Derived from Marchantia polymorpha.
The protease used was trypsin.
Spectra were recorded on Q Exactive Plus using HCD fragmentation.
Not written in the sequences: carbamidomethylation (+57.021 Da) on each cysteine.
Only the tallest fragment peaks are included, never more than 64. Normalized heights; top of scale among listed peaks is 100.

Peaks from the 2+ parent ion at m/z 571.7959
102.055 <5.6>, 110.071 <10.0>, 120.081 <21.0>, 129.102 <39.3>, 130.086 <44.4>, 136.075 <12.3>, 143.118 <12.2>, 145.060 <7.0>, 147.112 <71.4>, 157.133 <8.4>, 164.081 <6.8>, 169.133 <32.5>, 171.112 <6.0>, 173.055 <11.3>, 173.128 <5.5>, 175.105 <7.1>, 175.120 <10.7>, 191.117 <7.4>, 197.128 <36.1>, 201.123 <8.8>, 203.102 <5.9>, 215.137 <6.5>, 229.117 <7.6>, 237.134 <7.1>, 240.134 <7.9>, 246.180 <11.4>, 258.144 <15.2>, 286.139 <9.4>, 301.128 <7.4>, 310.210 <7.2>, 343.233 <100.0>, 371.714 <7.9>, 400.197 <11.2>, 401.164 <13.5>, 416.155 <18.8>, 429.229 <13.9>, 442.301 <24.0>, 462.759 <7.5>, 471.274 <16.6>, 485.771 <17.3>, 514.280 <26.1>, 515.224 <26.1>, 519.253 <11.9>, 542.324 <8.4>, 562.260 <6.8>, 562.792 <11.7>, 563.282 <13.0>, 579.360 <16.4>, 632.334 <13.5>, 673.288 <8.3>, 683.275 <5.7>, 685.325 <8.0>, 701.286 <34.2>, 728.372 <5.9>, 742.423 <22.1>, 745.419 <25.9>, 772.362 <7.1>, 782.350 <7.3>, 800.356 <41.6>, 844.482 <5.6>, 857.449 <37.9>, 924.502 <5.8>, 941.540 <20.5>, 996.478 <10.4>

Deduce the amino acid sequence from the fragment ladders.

The precursor ion at m/z 571.7959 carries charge 2+, so its neutral mass is 1141.577 Da.

With water plus a proton (19.018) as the starting point, the y ladder from the C-terminus reads:
y1 147.112: +128.094 = K
y2 246.180: +99.068 = V
y3 343.233: +97.053 = P
y4 442.301: +99.068 = V
y5 579.360: +137.059 = H
y6 742.423: +163.063 = Y
y7 857.449: +115.026 = D
Intact peptide (MH+) less the final y ion: 285.14 = a gap that fits E + R, or V + W (order open)

With a proton (1.007) as the starting point, the b ladder from the N-terminus reads:
b2 173.055: +172.048 = a gap that fits D + G (order open)
b3 286.139: +113.084 = L/I
b4 401.164: +115.025 = D
b6 701.286: +300.122 = a gap that fits H + Y, or N + W (order open)
b7 800.356: +99.070 = V
b9 996.478: +196.122 = a gap that fits P + V (order open)
(MH+ - H2O) less the final b ion: 128.10 = K

From these steps alone: [172.048 Da]LDYHVPVK. I and L are not distinguished.

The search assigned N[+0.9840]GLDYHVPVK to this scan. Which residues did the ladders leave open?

- N[+0.9840]G: calculated 172.048, observed 172.048
Whole peptide: calculated 1141.577 Da, measured 1141.577.

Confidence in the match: 0.99
Annotated peaks: 110.071: Imm-H | 129.102: y1-H2O | 130.086: y1-NH3 | 136.075: Imm-Y | 143.118: int(GL-CO) | 145.060: a2 | 147.112: y1 | 169.133: int(VP-CO) | 171.112: int(GL) | 173.055: b2 | 197.128: int(VP) | 201.123: int(LD-CO) | 229.117: int(LD) | 237.134: int(HV) | 246.180: y2 | 258.144: a3 | 286.139: b3 | 301.128: int(YH) | 343.233: y3 | 371.714: y6^2+ | 400.197: int(YHV) | 401.164: b4 | 416.155: int(DYH) | 429.229: y7^2+ | 442.301: y4 | 485.771: y8^2+ | 514.280: y9^2+ | 515.224: int(DYHV) | 562.792: parent-H2O^2+ | 563.282: parent-NH3^2+ | 579.360: y5 | 673.288: a6 | 683.275: b6-H2O | 701.286: b6 | 742.423: y6 | 772.362: a7 | 782.350: b7-H2O | 800.356: b7 | 857.449: y7 | 996.478: b9